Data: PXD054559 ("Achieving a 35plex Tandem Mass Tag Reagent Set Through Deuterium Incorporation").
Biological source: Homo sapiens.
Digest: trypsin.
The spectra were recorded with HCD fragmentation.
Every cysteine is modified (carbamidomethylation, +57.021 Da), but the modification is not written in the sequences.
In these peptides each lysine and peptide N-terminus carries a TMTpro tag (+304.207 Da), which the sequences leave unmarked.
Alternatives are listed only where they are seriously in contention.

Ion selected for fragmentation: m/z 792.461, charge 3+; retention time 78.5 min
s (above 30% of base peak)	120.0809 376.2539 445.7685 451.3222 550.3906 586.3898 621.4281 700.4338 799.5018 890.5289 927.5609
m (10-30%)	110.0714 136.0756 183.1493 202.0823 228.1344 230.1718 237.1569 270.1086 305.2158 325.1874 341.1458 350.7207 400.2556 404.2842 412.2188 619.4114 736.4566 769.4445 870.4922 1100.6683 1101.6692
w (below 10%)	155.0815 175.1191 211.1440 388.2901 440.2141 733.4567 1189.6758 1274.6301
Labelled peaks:
  451.3222 y1
  550.3906 y2
  621.4281 y3
  736.4566 y4
  890.5289 y6
  445.7685 y6++
  1100.6683 y8
  376.2539 b1
  586.3898 b3
  700.4338 b4
  799.5018 b5
  927.5609 b6
  155.0815 internal PG
  183.1493 internal PL-CO
  202.0823 internal NS
  211.1440 internal PL
  228.1344 internal LN
  270.1086 internal PGD
  325.1874 internal PLN
  341.1458 internal PGDA
  412.2188 internal NSPL
  440.2141 internal PGDAV
  120.0809 immonium F
  305.2158 intact tag
  1101.6692 y8 iso1
Candidate sequences: {"APLNVQFNSPLPGDAVK": 0.99}
Modified residues: only the fixed ones | Calculated monoisotopic mass: 2374.3506 Da | Cleavages seen: 11 of 16 | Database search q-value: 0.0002 | From protein: Filamin-B (FLNB, O75369) | Position in protein: 878-894 | Organism: Homo sapiens | Residues whose order the peaks leave open: P2-L3, F7-S9, P10-L11, P12-G13